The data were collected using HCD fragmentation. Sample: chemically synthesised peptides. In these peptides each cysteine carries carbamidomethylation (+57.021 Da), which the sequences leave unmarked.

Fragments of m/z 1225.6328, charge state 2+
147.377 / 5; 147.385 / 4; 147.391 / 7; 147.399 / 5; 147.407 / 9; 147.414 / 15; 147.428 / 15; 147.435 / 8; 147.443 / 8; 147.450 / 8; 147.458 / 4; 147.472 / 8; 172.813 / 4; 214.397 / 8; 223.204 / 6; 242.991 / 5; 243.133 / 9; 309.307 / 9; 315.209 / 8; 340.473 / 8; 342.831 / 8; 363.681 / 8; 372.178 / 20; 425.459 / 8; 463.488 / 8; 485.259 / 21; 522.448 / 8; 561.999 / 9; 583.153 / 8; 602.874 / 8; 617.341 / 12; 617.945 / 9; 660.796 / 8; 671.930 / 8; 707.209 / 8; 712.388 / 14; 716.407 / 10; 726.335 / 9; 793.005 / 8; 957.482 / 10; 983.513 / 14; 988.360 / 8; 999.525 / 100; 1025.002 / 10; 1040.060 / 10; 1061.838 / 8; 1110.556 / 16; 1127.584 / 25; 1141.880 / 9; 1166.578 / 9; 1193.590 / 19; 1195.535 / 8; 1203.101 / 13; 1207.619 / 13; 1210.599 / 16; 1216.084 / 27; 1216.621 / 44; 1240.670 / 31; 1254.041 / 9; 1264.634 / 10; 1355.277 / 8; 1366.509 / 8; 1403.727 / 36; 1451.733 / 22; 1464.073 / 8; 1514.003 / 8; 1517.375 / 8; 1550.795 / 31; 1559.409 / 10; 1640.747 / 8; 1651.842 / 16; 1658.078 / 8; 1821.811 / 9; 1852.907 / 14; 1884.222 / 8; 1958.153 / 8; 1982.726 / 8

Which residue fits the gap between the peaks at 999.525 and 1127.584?
The two peaks differ by 128.059; this matches glutamine (Q), residue mass 128.059.

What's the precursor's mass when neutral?
Neutral mass = 2 × (m/z − 1.00728) = 2449.251 Da.

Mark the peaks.
617.341 y(5); 716.407 y(6) +V; 999.525 y(9) +PAD; 1127.584 y(10) +Q; 1240.670 y(11) +L; 1403.727 y(12) +Y; 1550.795 y(13) +F; 1651.842 y(14) +T; 1852.907 y(16) +NS; 983.513 y(17)++ +L; 1040.060 y(18)++ +L; 243.133 b(2) +LE; 372.178 b(3) +E; 485.259 b(4) +L; 712.388 b(6) +LN; 1210.599 b(10); 1451.733 b(12) +LQ; 1110.556 y(10)-NH3; 1193.590 b(10)-NH3; 1216.621 p-H2O++

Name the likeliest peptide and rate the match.
LEELLNSTFYLQPADVYGHLK [0.99]